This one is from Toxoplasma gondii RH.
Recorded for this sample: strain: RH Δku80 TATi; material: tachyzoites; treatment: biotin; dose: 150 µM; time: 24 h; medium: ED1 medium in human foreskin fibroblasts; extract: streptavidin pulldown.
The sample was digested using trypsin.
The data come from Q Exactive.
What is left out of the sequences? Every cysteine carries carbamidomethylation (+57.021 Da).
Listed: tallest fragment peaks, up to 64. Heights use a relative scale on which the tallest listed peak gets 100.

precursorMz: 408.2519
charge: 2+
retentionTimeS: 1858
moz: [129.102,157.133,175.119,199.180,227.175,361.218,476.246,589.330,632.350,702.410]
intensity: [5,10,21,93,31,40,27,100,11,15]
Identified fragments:
ion	m/z
y1 +R	175.119
y3 +SV	361.218
y4 +D	476.246
y5 +L	589.330
y6 +L	702.410
b2 +LL	227.175
a2	199.180
Peptide call: LLLDSVR
How sure: 0.99
Alternatives: n/a
PTMs: none
Elemental formula: C36H66N10O11
Calculated mass: 814.4913 Da
Share of listed intensity explained: 93%
Protein match: cysteine desulfurase (BN1205_008950, V4Z6Q0)
Neutral mass: 814.489 Da
Residues the ladder does not order: S5-V6